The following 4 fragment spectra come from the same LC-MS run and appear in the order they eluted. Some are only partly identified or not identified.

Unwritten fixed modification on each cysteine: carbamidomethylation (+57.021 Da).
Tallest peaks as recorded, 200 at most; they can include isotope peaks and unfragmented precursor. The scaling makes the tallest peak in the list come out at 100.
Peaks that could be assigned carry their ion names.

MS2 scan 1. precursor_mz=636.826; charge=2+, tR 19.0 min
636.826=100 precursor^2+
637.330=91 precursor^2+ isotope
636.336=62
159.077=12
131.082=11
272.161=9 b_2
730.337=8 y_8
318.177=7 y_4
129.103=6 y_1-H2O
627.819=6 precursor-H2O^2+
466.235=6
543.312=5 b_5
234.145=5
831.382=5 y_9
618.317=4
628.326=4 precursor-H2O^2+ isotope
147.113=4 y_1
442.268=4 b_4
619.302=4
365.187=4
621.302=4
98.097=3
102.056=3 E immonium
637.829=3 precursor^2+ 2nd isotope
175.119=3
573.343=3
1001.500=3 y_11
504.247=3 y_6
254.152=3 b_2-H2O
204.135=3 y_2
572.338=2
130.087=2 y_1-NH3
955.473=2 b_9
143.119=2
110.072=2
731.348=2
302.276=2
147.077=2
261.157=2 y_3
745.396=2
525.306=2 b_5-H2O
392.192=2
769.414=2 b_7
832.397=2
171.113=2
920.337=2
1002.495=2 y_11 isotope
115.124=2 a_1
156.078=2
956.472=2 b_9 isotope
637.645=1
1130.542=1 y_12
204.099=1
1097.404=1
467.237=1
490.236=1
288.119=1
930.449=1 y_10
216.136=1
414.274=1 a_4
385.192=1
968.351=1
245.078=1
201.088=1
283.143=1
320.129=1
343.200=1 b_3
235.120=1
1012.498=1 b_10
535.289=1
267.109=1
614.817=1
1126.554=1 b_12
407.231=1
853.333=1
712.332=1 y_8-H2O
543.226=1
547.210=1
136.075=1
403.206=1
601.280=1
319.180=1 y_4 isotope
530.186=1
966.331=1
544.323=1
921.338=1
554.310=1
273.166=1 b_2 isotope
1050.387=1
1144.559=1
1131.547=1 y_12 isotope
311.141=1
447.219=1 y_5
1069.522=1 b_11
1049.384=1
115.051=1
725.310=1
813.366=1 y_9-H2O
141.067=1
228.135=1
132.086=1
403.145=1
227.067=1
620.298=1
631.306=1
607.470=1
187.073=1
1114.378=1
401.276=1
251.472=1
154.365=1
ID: K(me)EAVTPEGEGGGK (probable) or KE(me)AVTPEGEGGGK (outside chance)
The fragments leave the site open.
Formula: C53H89N15O21; Bond coverage: 11 of 12

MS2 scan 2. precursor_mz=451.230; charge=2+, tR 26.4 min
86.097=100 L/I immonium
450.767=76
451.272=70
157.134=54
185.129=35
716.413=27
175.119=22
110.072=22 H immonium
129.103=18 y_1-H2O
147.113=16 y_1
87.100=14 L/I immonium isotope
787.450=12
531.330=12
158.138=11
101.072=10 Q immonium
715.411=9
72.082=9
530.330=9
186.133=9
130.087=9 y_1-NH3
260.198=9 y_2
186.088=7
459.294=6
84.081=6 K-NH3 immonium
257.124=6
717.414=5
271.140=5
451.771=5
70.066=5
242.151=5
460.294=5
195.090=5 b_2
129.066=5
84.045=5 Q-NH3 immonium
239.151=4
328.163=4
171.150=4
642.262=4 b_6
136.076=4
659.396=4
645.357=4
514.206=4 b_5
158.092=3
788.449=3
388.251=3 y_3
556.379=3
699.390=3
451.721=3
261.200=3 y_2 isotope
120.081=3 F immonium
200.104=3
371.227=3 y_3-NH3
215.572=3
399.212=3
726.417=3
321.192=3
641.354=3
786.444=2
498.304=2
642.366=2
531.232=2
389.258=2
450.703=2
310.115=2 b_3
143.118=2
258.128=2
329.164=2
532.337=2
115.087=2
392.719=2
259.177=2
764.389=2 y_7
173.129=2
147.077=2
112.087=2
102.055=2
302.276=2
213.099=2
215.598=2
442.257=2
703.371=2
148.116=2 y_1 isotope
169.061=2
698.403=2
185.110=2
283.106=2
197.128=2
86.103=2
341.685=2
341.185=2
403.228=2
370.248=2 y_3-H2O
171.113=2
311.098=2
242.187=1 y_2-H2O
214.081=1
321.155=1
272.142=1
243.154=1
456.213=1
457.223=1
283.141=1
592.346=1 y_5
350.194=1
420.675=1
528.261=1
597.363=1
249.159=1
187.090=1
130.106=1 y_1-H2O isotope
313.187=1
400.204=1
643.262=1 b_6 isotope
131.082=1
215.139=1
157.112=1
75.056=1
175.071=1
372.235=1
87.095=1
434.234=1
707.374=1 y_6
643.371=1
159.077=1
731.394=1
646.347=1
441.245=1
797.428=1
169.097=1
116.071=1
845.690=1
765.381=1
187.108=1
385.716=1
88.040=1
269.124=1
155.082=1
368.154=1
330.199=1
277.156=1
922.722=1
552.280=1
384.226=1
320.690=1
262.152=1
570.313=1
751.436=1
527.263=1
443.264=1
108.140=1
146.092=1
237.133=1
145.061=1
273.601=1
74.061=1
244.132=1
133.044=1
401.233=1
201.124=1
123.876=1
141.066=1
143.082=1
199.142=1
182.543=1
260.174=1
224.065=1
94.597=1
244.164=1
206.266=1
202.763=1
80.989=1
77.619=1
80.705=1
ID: HGN(deam)GFQIK (favoured)

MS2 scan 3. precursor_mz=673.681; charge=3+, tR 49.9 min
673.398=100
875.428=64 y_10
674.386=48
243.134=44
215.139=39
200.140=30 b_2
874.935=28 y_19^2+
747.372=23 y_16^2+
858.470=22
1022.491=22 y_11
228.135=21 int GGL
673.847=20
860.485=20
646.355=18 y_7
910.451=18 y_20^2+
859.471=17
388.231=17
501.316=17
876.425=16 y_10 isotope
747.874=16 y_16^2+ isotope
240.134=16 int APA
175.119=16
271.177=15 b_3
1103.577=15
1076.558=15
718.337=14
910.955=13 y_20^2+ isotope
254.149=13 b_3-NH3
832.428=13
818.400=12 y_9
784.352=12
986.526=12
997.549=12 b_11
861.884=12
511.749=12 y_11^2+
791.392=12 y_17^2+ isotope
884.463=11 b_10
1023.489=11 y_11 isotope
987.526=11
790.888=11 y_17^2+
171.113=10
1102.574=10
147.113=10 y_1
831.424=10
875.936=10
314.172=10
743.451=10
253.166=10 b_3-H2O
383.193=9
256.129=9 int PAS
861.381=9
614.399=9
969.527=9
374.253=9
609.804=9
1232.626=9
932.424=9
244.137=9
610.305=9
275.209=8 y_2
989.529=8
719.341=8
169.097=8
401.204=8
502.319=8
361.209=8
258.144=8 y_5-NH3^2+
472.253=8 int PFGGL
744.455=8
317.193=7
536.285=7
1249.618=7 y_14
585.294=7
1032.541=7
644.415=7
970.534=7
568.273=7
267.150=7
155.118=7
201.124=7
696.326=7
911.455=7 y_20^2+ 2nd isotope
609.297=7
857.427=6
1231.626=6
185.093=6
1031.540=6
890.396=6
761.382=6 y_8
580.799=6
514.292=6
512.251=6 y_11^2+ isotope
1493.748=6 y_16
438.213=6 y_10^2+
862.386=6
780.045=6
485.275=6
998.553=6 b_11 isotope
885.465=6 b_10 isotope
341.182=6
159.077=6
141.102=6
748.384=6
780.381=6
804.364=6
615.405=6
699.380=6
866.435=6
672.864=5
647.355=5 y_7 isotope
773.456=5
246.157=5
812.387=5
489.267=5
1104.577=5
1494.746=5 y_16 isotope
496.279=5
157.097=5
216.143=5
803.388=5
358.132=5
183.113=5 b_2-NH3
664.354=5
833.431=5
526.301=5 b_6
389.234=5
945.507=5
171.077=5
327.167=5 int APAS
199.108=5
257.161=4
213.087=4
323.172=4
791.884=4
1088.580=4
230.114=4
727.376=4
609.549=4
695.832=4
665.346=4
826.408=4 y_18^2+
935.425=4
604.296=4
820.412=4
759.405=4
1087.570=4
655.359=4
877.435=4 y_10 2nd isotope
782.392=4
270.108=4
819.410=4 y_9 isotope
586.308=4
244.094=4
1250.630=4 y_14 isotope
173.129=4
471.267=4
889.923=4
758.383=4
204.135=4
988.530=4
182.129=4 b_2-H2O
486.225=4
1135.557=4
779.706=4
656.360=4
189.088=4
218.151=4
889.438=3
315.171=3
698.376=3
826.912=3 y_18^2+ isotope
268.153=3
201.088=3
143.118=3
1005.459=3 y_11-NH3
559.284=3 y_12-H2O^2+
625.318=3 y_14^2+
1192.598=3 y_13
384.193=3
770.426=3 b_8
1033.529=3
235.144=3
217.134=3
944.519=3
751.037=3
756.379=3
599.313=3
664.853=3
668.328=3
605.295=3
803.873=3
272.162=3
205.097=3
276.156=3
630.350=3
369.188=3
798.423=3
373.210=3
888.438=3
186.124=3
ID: AKAPASPFGGLFGGN(deam)GGGAEKK (secure)
Formula: C90H139N25O28; Bond coverage: 15 of 21

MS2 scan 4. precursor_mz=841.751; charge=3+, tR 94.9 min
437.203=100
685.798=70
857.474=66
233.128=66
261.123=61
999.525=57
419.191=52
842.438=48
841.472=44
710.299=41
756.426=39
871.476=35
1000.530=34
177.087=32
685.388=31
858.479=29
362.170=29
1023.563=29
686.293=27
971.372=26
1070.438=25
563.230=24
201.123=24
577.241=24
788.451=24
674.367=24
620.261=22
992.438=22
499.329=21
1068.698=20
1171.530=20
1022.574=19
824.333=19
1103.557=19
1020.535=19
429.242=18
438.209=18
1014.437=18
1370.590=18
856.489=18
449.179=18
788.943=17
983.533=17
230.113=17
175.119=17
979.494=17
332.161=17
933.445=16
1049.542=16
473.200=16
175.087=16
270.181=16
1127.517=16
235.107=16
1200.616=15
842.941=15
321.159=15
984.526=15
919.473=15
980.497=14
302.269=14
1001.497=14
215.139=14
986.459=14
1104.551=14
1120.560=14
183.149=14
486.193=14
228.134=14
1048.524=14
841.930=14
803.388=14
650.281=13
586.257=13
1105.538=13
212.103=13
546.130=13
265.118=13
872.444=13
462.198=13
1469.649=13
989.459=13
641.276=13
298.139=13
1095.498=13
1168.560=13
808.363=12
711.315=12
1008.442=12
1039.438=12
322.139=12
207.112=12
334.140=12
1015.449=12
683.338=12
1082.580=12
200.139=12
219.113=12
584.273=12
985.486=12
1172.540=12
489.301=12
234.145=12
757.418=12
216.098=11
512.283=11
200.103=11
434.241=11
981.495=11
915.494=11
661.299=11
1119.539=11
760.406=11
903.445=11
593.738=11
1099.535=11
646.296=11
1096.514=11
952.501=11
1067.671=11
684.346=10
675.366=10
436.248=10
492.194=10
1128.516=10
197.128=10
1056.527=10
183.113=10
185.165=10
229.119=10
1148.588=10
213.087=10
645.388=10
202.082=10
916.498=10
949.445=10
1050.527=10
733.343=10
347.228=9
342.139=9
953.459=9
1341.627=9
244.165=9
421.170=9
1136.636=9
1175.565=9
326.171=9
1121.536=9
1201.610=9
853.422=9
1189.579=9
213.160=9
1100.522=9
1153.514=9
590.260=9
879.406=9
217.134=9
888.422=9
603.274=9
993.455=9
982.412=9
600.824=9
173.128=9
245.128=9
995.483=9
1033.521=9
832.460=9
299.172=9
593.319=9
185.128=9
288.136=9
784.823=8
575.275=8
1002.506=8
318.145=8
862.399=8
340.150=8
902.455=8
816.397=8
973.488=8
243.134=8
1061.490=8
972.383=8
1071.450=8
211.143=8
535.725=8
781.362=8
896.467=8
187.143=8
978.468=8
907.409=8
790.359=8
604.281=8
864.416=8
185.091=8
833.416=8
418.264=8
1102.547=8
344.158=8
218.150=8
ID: no confident match

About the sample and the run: The sample was obtained from Ectocarpus siliculosus. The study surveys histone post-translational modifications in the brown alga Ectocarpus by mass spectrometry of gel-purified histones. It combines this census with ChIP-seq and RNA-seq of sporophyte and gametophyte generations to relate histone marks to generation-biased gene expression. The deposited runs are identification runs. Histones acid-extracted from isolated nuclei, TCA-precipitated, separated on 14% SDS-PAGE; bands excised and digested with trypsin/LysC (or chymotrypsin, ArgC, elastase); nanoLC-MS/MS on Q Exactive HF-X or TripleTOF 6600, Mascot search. Recorded for this sample: strain: Ec32; material: histones from isolated nuclei; extract: acid-extracted histones, SDS-PAGE gel band, protease digest. Peptides were generated by digestion with trypsin. Precursors were fragmented using HCD; instrument: Q Exactive HF-X.